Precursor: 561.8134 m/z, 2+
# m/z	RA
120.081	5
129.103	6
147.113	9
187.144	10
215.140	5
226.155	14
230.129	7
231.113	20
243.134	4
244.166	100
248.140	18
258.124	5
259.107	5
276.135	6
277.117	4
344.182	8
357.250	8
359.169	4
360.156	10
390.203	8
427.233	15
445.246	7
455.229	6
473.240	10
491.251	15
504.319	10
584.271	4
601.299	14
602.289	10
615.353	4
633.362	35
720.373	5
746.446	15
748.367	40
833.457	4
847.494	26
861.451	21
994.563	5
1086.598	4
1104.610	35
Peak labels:
120.081 → imm(F)
129.103 → y1-18
147.113 → y1
187.144 → int(TI-28)
215.140 → int(TI)
226.155 → y2-18
243.134 → int(IE)
244.166 → y2
248.140 → a2
258.124 → b2-18
259.107 → b2-17
276.135 → b2
277.117 → int(EF)
344.182 → int(TIE)
357.250 → y3
359.169 → b3-18
360.156 → b3-17
390.203 → int(IEF)
473.240 → b4-17
491.251 → int(FTIE)
504.319 → y4
601.299 → b5-18
602.289 → b5-17
615.353 → y5-18
633.362 → y5
746.446 → y6
748.367 → b6-18
847.494 → y7
861.451 → b7-18
994.563 → y8
Candidate: QFTIEFIPK
Estimated probability: 0.99
Chemical formula: C55H83N11O14 | Precursor error: +0.1 ppm | Cleavages seen: 8 of 8 | From protein: Nodal modulator 3 (LOC113501382, A0A7E5WC73) | Organism: Trichoplusia ni | Measured neutral mass: 1121.612 Da

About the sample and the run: Species in the dataset: Spodoptera frugiperda and Trichoplusia ni. Recorded for this sample: strain: High Five; material: cells; extract: tryptic peptides, high pH reversed-phase prefractionated; method: MaxQuant Andromeda peak list, HCD FTMS. Digestion of the proteins employed trypsin. The peak lists were processed by MaxQuant, which moves fragments of known charge to their 1+ m/z.